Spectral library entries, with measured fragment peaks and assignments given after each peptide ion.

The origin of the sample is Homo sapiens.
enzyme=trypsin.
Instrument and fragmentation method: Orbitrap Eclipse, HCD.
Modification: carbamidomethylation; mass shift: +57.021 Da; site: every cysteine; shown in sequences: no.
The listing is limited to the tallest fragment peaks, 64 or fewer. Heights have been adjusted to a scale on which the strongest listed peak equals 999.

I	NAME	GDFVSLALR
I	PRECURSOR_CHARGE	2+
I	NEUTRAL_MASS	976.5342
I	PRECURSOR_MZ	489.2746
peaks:
120.080/599 "immonium F"
120.099/12
127.049/46
129.102/26
136.075/49
145.060/19 "a2"
147.111/15
157.133/12 "int LA-CO"
158.092/20 "y1-NH3"
173.055/35 "b2"
173.128/21 "int SL-CO"
175.118/118 "y1"
181.544/13
185.128/20 "int LA"
187.107/14 "int VS"
201.123/150 "int SL"
204.133/25
213.086/48
219.149/127 "int FV-CO"
229.113/12
229.155/95
230.113/17
233.166/12
235.109/20
247.143/42 "int FV"
249.161/25
263.099/16
271.175/43 "y2-NH3"
272.160/44 "int SLA"
274.120/48
277.153/13
288.203/47 "y2"
292.129/25 "a3"
302.113/19 "b3-H2O"
315.170/12
316.166/13
320.124/231 "b3"
326.172/30
334.180/12
342.212/35 "y3-NH3"
359.240/105 "y3"
373.187/69
374.182/26
376.158/13
391.198/28 "a4"
419.195/17 "b4"
472.324/115 "y4"
480.271/24 "p-H2O++"
480.764/19 "p-NH3++"
482.721/31
539.262/13
541.345/18 "y5-H2O"
542.334/13 "y5-NH3"
546.288/12
559.356/999 "y5"
561.355/12
611.792/13
619.801/23
620.303/33
620.800/40
640.404/16
658.424/343 "y6"
658.677/14
805.492/76 "y7"
P(correct): 99%

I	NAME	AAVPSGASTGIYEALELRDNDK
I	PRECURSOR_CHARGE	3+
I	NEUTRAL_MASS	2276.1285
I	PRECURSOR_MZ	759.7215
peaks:
120.080/197
129.101/67 "y1-H2O"
130.085/48 "y1-NH3"
136.075/95 "immonium Y"
143.081/164 "b2"
147.113/66 "y1"
157.096/73 "int PS-CO"
181.547/101
185.092/100 "int PS"
197.128/148 "int VP"
210.025/68
224.103/74
242.105/43
242.150/90 "b3"
244.170/51
285.156/63
313.152/94 "int PSGA"
318.145/45
342.128/46
345.186/49
443.185/64
643.347/59
648.983/118
671.336/76
673.323/46
679.340/851
698.000/58
712.366/77
743.356/48 "y6-NH3"
761.344/45
768.388/79 "y13++"
768.899/48
819.402/69
862.433/127 "y15++"
889.428/120 "y7"
898.431/102
926.457/292 "y17++"
945.464/75
946.454/58
958.505/66
961.441/61
969.977/339 "y18++"
972.967/408
974.965/59
995.935/58
1002.507/106 "y8"
1009.490/90 "y19-H2O++"
1018.498/999 "y19++"
1026.494/46
1046.481/96
1046.998/53
1056.506/49
1073.556/173 "y9"
1074.547/141
1184.577/43 "y10-H2O"
1202.601/136 "y10"
1203.588/95
1220.554/44
1237.581/49
1290.601/46
1365.658/228 "y11"
1535.764/87 "y13"
1536.741/66
1723.874/47 "y15"
P(correct): 99%